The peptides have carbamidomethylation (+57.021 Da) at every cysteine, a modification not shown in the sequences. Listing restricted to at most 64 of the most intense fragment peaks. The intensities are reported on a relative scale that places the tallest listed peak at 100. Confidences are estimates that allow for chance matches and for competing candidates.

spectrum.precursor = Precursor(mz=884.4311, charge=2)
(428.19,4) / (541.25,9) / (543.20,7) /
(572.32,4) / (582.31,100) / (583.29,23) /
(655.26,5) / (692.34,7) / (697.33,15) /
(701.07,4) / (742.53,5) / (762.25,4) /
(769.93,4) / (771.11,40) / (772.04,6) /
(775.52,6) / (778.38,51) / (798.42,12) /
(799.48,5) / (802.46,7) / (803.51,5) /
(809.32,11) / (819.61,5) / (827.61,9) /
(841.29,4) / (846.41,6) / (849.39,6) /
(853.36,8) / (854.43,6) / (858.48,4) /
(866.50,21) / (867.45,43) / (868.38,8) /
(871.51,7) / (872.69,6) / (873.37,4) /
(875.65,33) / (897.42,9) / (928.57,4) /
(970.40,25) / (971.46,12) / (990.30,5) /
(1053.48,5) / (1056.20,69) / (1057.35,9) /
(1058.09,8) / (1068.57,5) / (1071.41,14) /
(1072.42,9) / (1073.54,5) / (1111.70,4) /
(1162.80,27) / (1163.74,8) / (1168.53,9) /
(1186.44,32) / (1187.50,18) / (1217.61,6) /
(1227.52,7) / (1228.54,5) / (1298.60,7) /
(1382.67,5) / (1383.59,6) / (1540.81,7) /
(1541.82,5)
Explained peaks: y4 (582.31); y5 +D (697.33); y6 +T (798.42); y7 +V (897.42); y10 +NSE (1227.52); b4 (428.19); b5 +I (541.25); b6 +N (655.26); b8 +SE (871.51); b9 +V (970.40); b10 +T (1071.41); b11 +D (1186.44); b8-H2O (853.36); b10-H2O (1053.48); b11-H2O (1168.53); precursor-H2O^2 (875.65); y4+i (583.29); y6+i (799.48); b9+i (971.46); b10+i (1072.42); b11+i (1187.50); y10+i (1228.54)
Rank 1: [Acetyl]-ATVNINSEVTDPFYR
Certainty: confident
Modifications: acetylation on the N-terminus; Formula: C78H118N20O27; Monoisotopic mass: 1766.8475 Da; Error: +0.1 ppm; Backbone bonds with an ion: 7 of 14; Precursor neutral mass: 1766.848 Da

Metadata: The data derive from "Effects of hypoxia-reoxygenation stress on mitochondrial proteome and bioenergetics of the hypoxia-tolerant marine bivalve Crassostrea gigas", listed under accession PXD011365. Sample origin: Magallana gigas. The study asks how hypoxia-reoxygenation stress changes mitochondrial function and the mitochondrial proteome and phosphoproteome of the hypoxia-tolerant Pacific oyster. Gill mitochondria from oysters exposed to normoxia (control), 24 h hypoxia, or hypoxia followed by 1 h reoxygenation were analysed. Total mitochondrial proteome (n=3 per condition) and phosphoprotein-enriched fractions (n=5 per condition) were measured. The sample: material: gill mitochondria; extract: phosphoprotein-enriched mitochondrial proteins. Protease for the digest: trypsin. Precursor fragmentation: CID. Expect fragment mass errors of up to 0.5 m/z.